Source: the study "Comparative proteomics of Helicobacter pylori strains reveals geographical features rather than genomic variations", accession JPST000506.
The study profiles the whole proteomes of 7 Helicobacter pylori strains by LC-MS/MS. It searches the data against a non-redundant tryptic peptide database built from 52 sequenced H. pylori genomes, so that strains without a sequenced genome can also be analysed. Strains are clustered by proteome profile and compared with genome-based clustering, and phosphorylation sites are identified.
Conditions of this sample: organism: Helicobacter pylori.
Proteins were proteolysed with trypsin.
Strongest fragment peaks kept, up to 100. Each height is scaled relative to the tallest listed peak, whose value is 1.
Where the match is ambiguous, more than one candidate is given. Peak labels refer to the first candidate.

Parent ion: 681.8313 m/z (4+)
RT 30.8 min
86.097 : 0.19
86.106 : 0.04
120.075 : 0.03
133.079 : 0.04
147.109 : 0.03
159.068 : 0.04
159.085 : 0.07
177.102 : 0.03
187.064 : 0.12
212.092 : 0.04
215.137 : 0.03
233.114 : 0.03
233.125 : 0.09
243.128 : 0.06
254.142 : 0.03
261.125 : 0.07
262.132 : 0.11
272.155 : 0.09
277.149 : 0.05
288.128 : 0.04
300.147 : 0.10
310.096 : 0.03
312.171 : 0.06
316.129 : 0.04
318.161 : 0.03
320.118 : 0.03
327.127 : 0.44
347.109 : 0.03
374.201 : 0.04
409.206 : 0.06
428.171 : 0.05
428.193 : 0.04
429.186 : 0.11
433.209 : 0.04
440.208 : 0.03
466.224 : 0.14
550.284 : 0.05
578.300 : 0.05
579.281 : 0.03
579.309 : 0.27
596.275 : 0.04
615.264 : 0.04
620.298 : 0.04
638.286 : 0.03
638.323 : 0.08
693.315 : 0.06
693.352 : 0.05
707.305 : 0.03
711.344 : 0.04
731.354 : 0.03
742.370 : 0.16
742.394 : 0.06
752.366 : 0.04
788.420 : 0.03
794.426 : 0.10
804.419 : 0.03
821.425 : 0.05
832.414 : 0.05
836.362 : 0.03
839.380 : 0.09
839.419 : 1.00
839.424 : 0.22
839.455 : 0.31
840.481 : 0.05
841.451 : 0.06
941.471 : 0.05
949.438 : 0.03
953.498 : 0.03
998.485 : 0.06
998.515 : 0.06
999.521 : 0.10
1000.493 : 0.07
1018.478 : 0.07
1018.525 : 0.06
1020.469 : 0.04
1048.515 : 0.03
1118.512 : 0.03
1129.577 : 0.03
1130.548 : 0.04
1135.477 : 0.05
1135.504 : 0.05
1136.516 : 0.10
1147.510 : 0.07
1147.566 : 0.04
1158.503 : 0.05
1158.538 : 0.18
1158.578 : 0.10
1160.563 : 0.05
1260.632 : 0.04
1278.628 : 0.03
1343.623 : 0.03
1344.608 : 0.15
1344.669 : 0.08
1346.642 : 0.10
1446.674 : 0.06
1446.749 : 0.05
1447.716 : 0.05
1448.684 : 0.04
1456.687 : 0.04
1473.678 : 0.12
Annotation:
- 147.109: y(1) +K
- 262.132: y(2) +D
- 409.206: y(3) +F
- 466.224: y(4) +G
- 579.309: y(5) +L
- 742.370: y(6) +Y
- 839.424: y(7) +P
- 1278.628: y(11)
- 187.064: b(2) +DA
- 300.147: b(3) +I
- 429.186: b(4) +E
- 615.264: b(5) +W
- 1135.504: b(9)
- 1446.674: b(12) +PLT
- 1158.578: b(20)^2+
- 821.425: y(7)-H2O
- 1260.632: y(11)-H2O
- 1118.512: b(9)-NH3
- 272.155: a(3)
- 320.118: internal-GFD
- 327.127: internal-PND
- 374.201: internal-IPY
- 428.171: internal-TPND
- 433.209: internal-LGFD
- 440.208: internal-PNDI
- 578.300: internal-PYLGF
- 693.315: internal-PYLGFD
- 86.097: Imm-L/I
Interpretation: DAIEWC(+57.02)GFRPLTPNDIPYLGFDK
P(correct): 99%
Precursor error: -3.4 ppm
Share of listed intensity explained: 35%
Neutral mass: 2723.296 Da
Residues the ladder does not order: D1-A2, C6-R9, P10-T12, P13-I16